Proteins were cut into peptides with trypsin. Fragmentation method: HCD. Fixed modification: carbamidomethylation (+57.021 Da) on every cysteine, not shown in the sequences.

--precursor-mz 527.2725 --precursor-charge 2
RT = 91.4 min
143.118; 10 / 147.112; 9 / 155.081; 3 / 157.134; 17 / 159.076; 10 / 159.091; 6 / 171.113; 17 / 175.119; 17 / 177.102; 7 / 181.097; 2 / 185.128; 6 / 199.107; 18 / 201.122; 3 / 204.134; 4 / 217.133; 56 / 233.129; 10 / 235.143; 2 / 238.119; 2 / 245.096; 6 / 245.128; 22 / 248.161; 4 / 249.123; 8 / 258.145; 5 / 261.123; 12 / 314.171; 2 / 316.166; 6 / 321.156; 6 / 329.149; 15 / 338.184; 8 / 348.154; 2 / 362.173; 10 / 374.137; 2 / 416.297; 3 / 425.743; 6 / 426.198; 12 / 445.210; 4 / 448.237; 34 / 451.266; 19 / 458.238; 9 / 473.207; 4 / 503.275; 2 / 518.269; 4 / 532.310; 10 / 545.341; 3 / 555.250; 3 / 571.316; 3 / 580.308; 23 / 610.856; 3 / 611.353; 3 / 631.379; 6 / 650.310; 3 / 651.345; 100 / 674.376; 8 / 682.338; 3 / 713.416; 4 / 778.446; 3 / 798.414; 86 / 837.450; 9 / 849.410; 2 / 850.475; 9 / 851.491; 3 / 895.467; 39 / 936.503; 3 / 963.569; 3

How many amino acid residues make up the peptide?
A total of 9 residues.

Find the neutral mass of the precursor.
M = (m/z − 1.00728) × 2 = 1052.530 Da.

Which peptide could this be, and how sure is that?
GTPFAEIYR (confidence 99%)

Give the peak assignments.
651.345 → y_5+
798.414 → y_6+
217.133 → int(PF-CO)
895.467 → y_7+
448.237 → y_7++
580.308 → y_4+
245.128 → int(PF)
451.266 → y_3+
199.107 → int(TP)
175.119 → y_1+
171.113 → int(TP-CO)
159.076 → b_2+
338.184 → y_2+
321.156 → y_2-NH3+
316.166 → int(PFA)
445.210 → int(PFAE)
518.269 → prec-H2O++
181.097 → int(TP-H2O)
314.171 → int(AEI)
348.154 → int(FAE)
238.119 → b_3-H2O+

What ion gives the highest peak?
m/z 651.345 = y_5+; the last 5 residues (AEIYR), charge 1+.

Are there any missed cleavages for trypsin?
No site was missed.

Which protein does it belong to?
Acyltransferase family protein (Bd2895, Q6MJ88, Bdellovibrio bacteriovorus), residues 58 to 66.